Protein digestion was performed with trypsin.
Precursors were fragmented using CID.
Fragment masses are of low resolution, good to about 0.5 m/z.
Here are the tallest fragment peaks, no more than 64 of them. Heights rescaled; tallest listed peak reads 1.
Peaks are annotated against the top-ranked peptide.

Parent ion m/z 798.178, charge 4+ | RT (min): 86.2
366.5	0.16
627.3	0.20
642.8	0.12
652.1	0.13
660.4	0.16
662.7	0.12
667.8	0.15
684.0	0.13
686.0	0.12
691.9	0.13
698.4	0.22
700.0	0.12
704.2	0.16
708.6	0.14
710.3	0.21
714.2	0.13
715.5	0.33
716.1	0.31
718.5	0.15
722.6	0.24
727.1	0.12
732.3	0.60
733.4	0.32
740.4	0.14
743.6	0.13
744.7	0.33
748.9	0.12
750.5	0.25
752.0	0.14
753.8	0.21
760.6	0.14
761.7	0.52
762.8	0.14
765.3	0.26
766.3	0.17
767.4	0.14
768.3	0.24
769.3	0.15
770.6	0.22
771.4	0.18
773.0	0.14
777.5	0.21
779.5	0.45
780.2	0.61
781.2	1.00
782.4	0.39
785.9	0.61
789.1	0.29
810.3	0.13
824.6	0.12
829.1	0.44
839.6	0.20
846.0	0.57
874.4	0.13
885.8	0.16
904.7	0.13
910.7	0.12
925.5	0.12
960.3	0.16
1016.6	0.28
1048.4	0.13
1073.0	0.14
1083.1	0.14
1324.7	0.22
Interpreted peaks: 785.9 y16 2+, 732.3 y8, 846.0 b17 2+, 733.4 y8 isotope, 750.5 y15 2+, 710.3 b14 2+, 753.8 b15 2+, 960.3 y10, 910.7 b18 2+, 686.0 y14 2+
First choice: IVLAASGVDHDELVSIAEPLLSDIPTATGTGK (confidence 90%)
Modifications: none
Molecular formula: C140H233N35O49
Backbone bonds with an ion: 7 of 31
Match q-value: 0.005
Residues whose order the peaks leave open: I1-V14, P19-S22, D23-I24, P25-K32